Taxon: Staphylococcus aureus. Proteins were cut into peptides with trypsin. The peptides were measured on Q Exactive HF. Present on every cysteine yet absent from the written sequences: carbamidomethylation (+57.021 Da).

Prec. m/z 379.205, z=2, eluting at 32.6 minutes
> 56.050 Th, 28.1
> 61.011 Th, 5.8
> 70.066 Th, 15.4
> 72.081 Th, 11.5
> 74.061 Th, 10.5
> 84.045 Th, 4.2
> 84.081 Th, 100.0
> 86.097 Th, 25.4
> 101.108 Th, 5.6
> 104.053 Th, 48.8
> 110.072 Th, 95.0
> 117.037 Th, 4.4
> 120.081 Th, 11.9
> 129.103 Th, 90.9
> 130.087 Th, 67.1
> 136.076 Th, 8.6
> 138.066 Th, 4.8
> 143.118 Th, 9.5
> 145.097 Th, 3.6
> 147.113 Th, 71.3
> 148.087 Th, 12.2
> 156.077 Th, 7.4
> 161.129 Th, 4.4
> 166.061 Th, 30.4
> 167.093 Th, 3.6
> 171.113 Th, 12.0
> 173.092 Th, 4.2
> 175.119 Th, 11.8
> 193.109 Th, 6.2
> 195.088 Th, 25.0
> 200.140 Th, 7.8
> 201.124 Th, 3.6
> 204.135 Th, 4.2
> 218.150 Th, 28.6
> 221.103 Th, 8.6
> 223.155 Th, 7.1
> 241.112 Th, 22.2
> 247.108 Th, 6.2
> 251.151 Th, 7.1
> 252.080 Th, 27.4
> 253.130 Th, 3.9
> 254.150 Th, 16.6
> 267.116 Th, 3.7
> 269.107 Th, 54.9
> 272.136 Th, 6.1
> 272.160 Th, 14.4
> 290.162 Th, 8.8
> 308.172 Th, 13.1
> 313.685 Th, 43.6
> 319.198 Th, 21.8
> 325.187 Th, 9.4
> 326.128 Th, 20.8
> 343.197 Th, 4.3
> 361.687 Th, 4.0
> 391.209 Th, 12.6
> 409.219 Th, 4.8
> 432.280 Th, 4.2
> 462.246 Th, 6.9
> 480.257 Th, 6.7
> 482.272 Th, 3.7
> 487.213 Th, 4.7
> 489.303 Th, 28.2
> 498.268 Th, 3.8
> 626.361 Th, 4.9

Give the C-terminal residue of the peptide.
Lysine [K].

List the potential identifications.
MHGITAK, probability 0.99

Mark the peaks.
ion	m/z
y1	147.11
y2	218.15
y3	319.20
y4	432.28
y5	489.30
y6	626.36
y6++	313.69
b2	269.11
b3	326.13
y1-H2O	129.10
y1-NH3	130.09
y2-H2O	200.14
y2-NH3	201.12
a2	241.11
int GI-CO	143.12
int TA-CO	145.10
int HG-CO	167.09
int GI	171.11
int TA	173.09
int HG	195.09
int GIT-H2O	254.15
int GIT	272.16
int HGI	308.17
int GITA	343.20
int HGIT	409.22
T immonium	74.06
K-NH3 immonium	84.08
L/I immonium	86.10
K immonium	101.11
M immonium	104.05
H immonium	110.07

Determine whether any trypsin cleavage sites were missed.
There are none.

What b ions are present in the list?
b2 and b3.